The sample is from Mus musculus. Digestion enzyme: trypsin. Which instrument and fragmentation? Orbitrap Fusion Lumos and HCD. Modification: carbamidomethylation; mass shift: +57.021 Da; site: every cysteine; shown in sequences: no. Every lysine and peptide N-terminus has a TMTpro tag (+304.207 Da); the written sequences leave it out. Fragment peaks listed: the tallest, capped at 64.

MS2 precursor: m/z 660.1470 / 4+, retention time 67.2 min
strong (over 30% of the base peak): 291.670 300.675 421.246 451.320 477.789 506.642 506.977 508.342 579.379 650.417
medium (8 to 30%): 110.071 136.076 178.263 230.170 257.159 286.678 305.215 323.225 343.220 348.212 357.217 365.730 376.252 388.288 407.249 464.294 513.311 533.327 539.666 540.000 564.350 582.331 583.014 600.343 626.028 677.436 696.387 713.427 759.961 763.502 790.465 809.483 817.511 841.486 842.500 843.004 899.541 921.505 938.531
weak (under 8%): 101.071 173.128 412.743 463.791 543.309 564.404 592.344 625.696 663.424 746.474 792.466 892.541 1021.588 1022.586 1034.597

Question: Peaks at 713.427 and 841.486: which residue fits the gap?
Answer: Observed difference: 128.059. Matching residue: glutamine (Q). Residue mass: 128.059.

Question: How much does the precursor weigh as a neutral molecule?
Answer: Subtract 1.00728 from the m/z and multiply the result by 4: 2636.559 Da.

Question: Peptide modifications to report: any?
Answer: No.

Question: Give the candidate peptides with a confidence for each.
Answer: AHSIQIMKVEEIAAGK, 99%

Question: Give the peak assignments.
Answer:
ion	m/z
y1 +K	451.320
y2 +G	508.342
y3 +A	579.379
y4 +A	650.417
y5 +I	763.502
y6 +E	892.541
y7 +E	1021.588
y10++ +MKV	842.500
b1 +A	376.252
b2 +H	513.311
b2++	257.159
b3 +S	600.343
b3++	300.675
b4 +I	713.427
b4++	357.217
b5 +Q	841.486
b5++	421.246
b6++ +I	477.789
b7++ +M	543.309
b8+++ +K	506.642
b9+++ +V	539.666
b11+++ +EE	625.696
y5-NH3	746.474
b3-H2O	582.331
b3-H2O++	291.670
b4-H2O++	348.212
internal MK	564.350
internal IMK	677.436
internal KVEE	790.465
internal MKVE	792.466
immonium Q	101.071
immonium H	110.071
tag ion	305.215
b8+++ 13C	506.977
y10++ 13C	843.004
y7 13C	1022.586